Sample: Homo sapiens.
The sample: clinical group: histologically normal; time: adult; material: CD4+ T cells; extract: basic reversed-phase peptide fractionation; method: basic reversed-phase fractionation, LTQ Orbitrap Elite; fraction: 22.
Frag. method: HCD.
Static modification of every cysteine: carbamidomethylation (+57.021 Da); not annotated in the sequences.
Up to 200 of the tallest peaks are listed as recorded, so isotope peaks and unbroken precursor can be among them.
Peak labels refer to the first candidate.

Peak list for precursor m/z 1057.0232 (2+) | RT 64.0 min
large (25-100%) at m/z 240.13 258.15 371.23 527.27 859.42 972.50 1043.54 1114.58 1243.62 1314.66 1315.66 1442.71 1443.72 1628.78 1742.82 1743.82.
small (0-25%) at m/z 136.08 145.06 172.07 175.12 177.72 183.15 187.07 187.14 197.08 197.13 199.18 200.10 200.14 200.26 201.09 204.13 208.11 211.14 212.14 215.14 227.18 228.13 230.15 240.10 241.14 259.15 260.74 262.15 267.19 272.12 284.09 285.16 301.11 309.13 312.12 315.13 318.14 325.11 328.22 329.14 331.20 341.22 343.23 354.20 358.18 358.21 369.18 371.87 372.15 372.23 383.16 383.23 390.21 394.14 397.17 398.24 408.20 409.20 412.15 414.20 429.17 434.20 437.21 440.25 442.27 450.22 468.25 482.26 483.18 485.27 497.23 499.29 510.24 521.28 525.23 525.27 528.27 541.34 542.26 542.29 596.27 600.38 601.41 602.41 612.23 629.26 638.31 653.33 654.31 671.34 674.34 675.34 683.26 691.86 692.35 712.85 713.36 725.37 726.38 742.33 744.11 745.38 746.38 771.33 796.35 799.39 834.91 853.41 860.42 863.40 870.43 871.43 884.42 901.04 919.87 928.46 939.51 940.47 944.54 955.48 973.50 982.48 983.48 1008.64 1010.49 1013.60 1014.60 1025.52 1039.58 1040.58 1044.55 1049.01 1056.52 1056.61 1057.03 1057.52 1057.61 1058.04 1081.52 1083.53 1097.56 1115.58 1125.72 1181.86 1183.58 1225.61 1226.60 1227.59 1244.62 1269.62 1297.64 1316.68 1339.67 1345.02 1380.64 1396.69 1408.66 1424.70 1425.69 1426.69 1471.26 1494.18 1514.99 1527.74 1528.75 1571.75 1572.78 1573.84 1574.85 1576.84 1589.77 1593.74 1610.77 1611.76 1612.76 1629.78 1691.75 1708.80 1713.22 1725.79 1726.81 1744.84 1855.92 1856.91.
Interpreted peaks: y1 = 175.12, y2 = 262.15, y3 = 390.21, y4 = 527.27, y5 = 674.34, y6 = 745.38, y7 = 859.42, y8 = 972.50, y9 = 1043.54, y10 = 1114.58, y11 = 1243.62, y12 = 1314.66, y13 = 1442.71, y14 = 1571.75, y15 = 1628.78, y16 = 1742.82, y17 = 1855.92, y17²⁺ = 928.46, b1 = 145.06, b2 = 258.15, b3 = 371.23, b4 = 485.27, b5 = 542.29, b6 = 671.34, b7 = 799.39, b8 = 870.43, y4-NH3 = 510.24, y8-NH3 = 955.48, y9-H2O = 1025.52, y11-H2O = 1225.61, y11-NH3 = 1226.60, y12-NH3 = 1297.64, y13-H2O = 1424.70, y13-NH3 = 1425.69, y13-H2O²⁺ = 712.85, y15-H2O = 1610.77, y15-NH3 = 1611.76, y16-NH3 = 1725.79, y16-NH3²⁺ = 863.40, b2-H2O = 240.13, b4-NH3 = 468.25, b5-NH3 = 525.27, b6-H2O = 653.33, b6-NH3 = 654.31, b8-NH3 = 853.41, a2 = 230.15, a3 = 343.23, int(NG) = 172.07, int(GE) = 187.07, int(LL-CO) = 199.18, int(QA) = 200.10, int(LN-CO) = 200.14, int(AE) = 201.09, int(LL) = 227.18, int(LN) = 228.13, int(AEA) = 272.12, int(LNG) = 285.16, int(NGE) = 301.11, int(GEQ) = 315.13, int(EQA) = 329.14, int(LLN) = 341.22, int(LLNG) = 398.24, int(LNGE) = 414.20, int(NGEQ) = 429.17, b2-H2O iso1 = 241.14, b2 iso1 = 259.15, b3 iso1 = 372.23, y4 iso1 = 528.27, y5 iso1 = 675.34, y13-H2O²⁺ iso1 = 713.36, y6 iso1 = 746.38, y7 iso1 = 860.42, b8 iso1 = 871.43, y8 iso1 = 973.50, y9 iso1 = 1044.55, y10 iso1 = 1115.58, y11-NH3 iso1 = 1227.59, y11 iso1 = 1244.62, y12 iso1 = 1315.66, y13-NH3 iso1 = 1426.69, y13 iso1 = 1443.72, y15-NH3 iso1 = 1612.76, y15 iso1 = 1629.78, y16-NH3 iso1 = 1726.81, y16 iso1 = 1743.82, y16 iso2 = 1744.84, y17 iso1 = 1856.91
Hits:
1) (+43.01)-TLLNGEQAEAAINAFHQSR	99%
Precursor mass error: -1.4 ppm | Bond coverage: 18 of 18 | Source protein: Ribonucleoprotein PTB-binding 1 (RAVER1, Q8IY67) | Position in protein: 99-117 | Organism: Homo sapiens | Order taken from the database: none